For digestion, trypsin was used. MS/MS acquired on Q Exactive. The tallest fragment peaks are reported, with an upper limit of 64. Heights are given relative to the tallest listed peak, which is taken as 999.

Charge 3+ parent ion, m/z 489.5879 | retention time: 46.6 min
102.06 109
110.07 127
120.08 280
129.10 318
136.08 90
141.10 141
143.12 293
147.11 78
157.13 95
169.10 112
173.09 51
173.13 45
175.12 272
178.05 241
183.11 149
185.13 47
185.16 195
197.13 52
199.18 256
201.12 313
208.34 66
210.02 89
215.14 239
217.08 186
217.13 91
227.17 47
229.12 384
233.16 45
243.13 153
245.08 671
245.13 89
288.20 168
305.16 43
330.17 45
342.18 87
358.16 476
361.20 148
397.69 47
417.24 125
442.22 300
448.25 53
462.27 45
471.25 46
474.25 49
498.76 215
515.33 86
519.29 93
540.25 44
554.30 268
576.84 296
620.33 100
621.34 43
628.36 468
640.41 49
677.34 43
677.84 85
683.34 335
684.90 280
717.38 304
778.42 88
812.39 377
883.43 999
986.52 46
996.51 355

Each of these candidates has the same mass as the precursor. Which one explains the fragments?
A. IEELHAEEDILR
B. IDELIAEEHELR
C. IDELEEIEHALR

Answer: B (IDELIAEEHELR).

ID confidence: 0.99
Marked peaks:
imm E: 102.06
imm H: 110.07
int IA-CO: 157.13
y(1): 175.12
int IA: 185.13
int LI-CO: 199.18
a(2): 201.12
int EL-CO: 215.14
int DE-CO: 217.08
int LI: 227.17
b(2): 229.12
int EL: 243.13
int DE: 245.08
y(2): 288.20
a(3): 330.17
y(5) 2+: 342.18
b(3): 358.16
y(6)-H2O 2+: 397.69
y(3): 417.24
y(7) 2+: 442.22
b(4): 471.25
y(8) 2+: 498.76
y(4): 554.30
y(11) 2+: 677.34
y(5): 683.34
y(6): 812.39
y(7): 883.43
y(8): 996.51